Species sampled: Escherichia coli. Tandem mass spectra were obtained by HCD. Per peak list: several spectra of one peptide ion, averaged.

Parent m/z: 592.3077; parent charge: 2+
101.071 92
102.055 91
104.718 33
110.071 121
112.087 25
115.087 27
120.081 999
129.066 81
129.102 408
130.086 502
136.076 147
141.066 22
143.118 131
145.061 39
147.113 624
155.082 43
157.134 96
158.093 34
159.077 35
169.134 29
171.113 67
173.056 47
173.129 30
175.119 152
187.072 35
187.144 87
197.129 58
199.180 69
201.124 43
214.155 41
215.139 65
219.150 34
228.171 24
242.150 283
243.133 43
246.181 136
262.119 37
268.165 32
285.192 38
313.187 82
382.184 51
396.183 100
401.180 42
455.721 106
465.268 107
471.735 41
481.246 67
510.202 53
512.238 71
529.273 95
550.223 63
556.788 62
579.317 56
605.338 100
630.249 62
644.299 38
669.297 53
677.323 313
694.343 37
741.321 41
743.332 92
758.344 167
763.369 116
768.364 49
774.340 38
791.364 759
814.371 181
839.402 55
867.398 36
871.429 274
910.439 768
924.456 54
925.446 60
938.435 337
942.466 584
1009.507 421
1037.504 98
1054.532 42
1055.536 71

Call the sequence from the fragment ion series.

Given a precursor m/z of 592.3077 and a charge of 2+, the neutral mass equals 1182.601 Da.

y series read C-terminus first; origin at water plus a proton (19.018):
y1 147.113: +128.095 = K
y2 246.181: +99.068 = V
y(n) 644.299: +398.118 = a gap of unknown composition
y(n) 758.344: +114.045 = N
y(n) 871.429: +113.085 = L/I
y(n) 942.466: +71.037 = A
MH+ - last y ion: 241.14 = a gap that fits L/I + Q (order open)

Beginning at a proton (1.007), read the b ions from the N-terminus:
b(n) 129.066: +128.059 = a gap that fits Q, or A + G (order open)
b(n) 242.150: +113.084 = L/I
b(n) 313.187: +71.037 = A
b(n) 677.323: +364.136 = a gap of unknown composition
b(n) 791.364: +114.041 = N
b(n) 938.435: +147.071 = F
b(n) 1037.504: +99.069 = V
From the last b ion to the whole peptide (MH+ - H2O): 128.09 = K

The complement of y 644.299 lies 137.01 from b 677.323: D(+21.98)

What the steps support is <gap 128.059>LALND(na)NFVK; they leave the rest open. Leu and Ile weigh the same, so both are written L.

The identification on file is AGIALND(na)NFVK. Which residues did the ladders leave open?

128.059 = AG (calculated 128.059)
Calculated mass 1182.601 Da; observed 1182.601 Da.

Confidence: confident, 99%
Peak labels:
m/z 120.081: imm F
m/z 910.439: a9
m/z 791.364: b8
m/z 147.113: y1
m/z 942.466: y8
m/z 130.086: y1-NH3
m/z 1009.507: a10
m/z 129.102: y1-H2O
m/z 938.435: b9
m/z 677.323: b7
m/z 242.150: b3
m/z 871.429: y7
m/z 758.344: y6
m/z 246.181: y2
m/z 143.118: internal-GI-CO
m/z 763.369: a8
m/z 1037.504: b10
m/z 101.071: a2
m/z 313.187: b4
m/z 129.066: b2
m/z 171.113: internal-GI
m/z 556.788: y10^2
m/z 925.446: y8-NH3
m/z 924.456: y8-H2O
m/z 214.155: a3
m/z 471.735: y8^2
m/z 741.321: y6-NH3
m/z 774.340: b8-NH3
m/z 285.192: a4
m/z 644.299: y5
m/z 262.119: internal-NF
m/z 228.171: y2-H2O